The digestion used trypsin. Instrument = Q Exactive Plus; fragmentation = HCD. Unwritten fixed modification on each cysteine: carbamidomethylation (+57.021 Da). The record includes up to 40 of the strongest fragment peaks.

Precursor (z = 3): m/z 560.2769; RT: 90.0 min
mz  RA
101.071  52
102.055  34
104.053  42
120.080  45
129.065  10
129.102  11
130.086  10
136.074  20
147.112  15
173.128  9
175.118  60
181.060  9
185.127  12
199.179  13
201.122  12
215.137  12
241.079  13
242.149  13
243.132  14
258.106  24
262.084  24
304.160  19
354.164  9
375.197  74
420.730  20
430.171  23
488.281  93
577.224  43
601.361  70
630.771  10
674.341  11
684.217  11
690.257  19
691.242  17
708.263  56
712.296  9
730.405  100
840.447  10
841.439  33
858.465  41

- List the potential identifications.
  NM[+15.9949]SVEMLQELLAER
P(correct): 99%

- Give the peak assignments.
  101.071 Imm-Q
102.055 Imm-E
104.053 Imm-M
175.118 y1
185.127 internal LA
215.137 internal EL-28
242.149 internal LQ
243.132 internal EL
258.106 internal QE
262.084 b2
304.160 y2
375.197 y3
420.730 y7-18^2+
430.171 b4-18
488.281 y4
577.224 b5
601.361 y5
690.257 b6-18
691.242 b6-17
708.263 b6
730.405 y6
840.447 y7-18
841.439 y7-17
858.465 y7

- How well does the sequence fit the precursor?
  m/z calculated: 560.2761. Resulting error: +1.4 ppm.

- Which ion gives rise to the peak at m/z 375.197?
  The peak at m/z 375.197 belongs to y3, i.e. the last 3 residues (AER), charge 1+.

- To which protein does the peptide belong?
  Peptidase C14 caspase domain-containing protein (AXG93_237s1000, A0A176VKF0), residues 185 to 198.

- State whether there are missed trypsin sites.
  None present.